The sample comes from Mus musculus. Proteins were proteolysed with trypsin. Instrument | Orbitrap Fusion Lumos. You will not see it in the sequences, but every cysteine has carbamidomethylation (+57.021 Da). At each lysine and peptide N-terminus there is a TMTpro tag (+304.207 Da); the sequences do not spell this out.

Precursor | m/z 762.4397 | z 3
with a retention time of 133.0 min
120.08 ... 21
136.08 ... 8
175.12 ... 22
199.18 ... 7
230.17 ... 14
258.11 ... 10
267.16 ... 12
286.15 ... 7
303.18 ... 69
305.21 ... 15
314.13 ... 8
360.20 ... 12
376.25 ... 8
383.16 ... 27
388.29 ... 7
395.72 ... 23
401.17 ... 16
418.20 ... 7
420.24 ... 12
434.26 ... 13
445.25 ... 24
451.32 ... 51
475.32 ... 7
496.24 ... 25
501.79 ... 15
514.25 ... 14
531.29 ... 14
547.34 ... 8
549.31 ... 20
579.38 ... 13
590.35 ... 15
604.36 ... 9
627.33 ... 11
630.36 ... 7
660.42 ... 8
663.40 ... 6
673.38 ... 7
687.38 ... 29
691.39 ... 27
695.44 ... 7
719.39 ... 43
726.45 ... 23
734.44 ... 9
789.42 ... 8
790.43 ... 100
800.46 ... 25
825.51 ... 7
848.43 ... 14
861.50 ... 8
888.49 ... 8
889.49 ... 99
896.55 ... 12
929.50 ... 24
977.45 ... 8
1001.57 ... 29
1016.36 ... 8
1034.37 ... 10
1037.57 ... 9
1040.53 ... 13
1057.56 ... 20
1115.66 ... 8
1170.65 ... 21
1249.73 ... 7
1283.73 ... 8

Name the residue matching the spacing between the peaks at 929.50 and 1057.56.
A residue mass of 128.06, that of glutamine (Q), matches the observed gap of 128.06.

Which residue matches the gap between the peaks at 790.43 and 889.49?
The spacing comes out at 99.06. That corresponds to valine (V), residue mass 99.07.

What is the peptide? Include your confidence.
AVDEAVILLQEIGVLDQR 0.99

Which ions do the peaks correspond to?
y1 = 175.12, internal-QE = 258.11, y2-NH3 = 286.15, y2 = 303.18, whole tag = 305.21, b1 = 376.25, y3 = 418.20, b2 = 475.32, y4 = 531.29, b3 = 590.35, y5 = 630.36, y6 = 687.38, a4 = 691.39, b4 = 719.39, b5 = 790.43, y7 = 800.46, a6 = 861.50, b6 = 889.49, y8 = 929.50, y9-NH3 = 1040.53, y9 = 1057.56, b8 = 1115.66, y10 = 1170.65, y11 = 1283.73

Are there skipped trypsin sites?
No missed sites.

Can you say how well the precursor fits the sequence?
Error +0.4 ppm vs. calculated m/z 762.4394.

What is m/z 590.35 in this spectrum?
The ion at m/z 590.35 is b3, corresponding to the first 3 residues (AVD), charge 1+.

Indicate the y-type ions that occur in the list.
y1, y2, y3, y4, y5, y6, y7, y8, y9, y10 and y11.